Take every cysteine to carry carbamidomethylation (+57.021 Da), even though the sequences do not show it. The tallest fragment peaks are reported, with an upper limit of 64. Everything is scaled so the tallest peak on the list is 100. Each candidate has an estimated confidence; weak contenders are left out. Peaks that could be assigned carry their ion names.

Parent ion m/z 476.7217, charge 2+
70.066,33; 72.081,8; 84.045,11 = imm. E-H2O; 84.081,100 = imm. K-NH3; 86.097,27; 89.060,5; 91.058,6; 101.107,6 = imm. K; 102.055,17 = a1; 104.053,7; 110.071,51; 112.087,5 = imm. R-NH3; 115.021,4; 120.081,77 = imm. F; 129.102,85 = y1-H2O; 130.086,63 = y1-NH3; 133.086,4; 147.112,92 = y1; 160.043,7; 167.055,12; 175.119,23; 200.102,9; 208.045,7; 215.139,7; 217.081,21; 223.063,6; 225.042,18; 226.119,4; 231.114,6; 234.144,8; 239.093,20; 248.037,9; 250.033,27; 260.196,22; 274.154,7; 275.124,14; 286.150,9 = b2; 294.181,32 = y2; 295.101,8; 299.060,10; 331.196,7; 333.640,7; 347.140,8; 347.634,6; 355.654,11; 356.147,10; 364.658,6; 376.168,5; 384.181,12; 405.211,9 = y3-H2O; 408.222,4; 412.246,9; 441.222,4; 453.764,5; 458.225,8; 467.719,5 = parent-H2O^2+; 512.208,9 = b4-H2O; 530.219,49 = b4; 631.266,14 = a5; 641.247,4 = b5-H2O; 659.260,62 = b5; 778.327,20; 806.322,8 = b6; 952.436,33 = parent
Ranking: {"EREDEFK": "fairly confident"}
Precursor mass error: -1.0 ppm | Explained intensity: 57% | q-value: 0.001 | Precursor neutral mass: 951.429 Da

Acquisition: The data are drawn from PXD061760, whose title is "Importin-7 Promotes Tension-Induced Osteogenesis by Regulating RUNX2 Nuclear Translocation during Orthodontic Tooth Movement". Source organism: Rattus norvegicus. Sample conditions: material: bone marrow mesenchymal stem cells (lysate); pull-down: anti-IPO7 antibody; extract: immunoprecipitate. The digesting enzyme was trypsin. Spectrometer: Q Exactive. Processing: isotope clusters collapsed and converted to charge 1; other peaks left as measured.